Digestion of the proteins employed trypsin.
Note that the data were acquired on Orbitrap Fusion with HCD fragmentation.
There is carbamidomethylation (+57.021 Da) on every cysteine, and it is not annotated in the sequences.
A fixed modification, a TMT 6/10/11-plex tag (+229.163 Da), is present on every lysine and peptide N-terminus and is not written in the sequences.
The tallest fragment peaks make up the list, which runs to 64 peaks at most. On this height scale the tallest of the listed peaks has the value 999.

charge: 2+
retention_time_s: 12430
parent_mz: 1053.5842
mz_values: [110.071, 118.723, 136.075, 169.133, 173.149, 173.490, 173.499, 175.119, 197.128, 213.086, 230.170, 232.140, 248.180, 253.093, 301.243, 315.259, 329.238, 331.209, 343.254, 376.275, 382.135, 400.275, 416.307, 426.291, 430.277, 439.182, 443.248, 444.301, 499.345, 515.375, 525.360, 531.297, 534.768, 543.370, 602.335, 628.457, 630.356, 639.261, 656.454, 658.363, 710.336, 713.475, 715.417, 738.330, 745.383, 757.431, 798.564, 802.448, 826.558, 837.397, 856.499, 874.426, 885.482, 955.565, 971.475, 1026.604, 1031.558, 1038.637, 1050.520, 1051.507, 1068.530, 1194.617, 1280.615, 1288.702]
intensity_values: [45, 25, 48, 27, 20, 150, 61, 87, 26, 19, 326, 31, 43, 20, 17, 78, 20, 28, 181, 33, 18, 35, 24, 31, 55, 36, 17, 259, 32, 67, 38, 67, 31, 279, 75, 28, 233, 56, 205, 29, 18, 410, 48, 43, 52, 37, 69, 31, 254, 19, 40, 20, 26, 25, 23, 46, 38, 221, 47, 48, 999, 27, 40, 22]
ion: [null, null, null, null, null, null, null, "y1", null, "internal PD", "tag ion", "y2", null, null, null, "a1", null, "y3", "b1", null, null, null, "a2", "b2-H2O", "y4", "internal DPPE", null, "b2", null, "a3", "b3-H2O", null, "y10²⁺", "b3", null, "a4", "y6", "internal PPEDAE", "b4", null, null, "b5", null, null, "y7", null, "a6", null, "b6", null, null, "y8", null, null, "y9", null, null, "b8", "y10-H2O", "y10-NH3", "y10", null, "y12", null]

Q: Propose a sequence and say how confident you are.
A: LTVLGLPDPPEDAEVVGR (prob. 99%)

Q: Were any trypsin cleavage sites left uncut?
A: None were missed.

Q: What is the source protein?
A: Obscurin (OBSCN, A0A8W4FKS7), residues 5151 to 5168 (other genes whose proteins hold it: 8).

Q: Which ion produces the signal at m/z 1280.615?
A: Peak at m/z 1280.615, assigned y12: the last 12 residues (PDPPEDAEVVGR), charge 1+.

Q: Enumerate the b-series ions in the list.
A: b1, b2, b3, b4, b5, b6 and b8.